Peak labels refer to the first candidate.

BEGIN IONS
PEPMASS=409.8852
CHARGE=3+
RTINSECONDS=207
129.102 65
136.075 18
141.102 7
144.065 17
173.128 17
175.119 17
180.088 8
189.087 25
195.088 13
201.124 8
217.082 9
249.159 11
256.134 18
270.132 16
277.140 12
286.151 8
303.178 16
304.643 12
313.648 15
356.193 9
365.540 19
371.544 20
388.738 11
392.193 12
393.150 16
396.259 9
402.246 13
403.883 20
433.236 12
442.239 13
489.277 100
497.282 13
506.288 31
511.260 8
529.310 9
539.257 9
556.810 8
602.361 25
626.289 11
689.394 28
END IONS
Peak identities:
internal SL-28: 173.128
y1: 175.119
a2: 189.087
internal GH: 195.088
internal SL: 201.124
b2: 217.082
b5^2: 270.132
y2-17: 286.151
y2: 303.178
b6-18^2: 304.643
b6^2: 313.648
y10^3: 371.544
y3: 402.246
p-18^3: 403.883
y8-18^2: 433.236
y8^2: 442.239
y4: 489.277
y9-18^2: 497.282
y9^2: 506.288
a5: 511.260
b5: 539.257
y10^2: 556.810
y5: 602.361
b6: 626.289
y6: 689.394
Best candidate: DTKGHSLSVQR
Confidence: 99%
Elemental formula: C50H86N18O18
Monoisotopic mass: 1226.6367 Da
Precursor mass error: -2.4 ppm
Matched intensity: 66%
Bonds covered: 9 of 10
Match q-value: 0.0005
From protein: Protein mono-ADP-ribosyltransferase PARP14 (PARP14, Q460N5)
Neutral mass: 1226.634 Da

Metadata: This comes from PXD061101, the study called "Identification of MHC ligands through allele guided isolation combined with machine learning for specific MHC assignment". Organism of origin: Homo sapiens. The peptides were analyzed without enzymatic digestion. The spectra come from Q Exactive, and fragmentation was by HCD.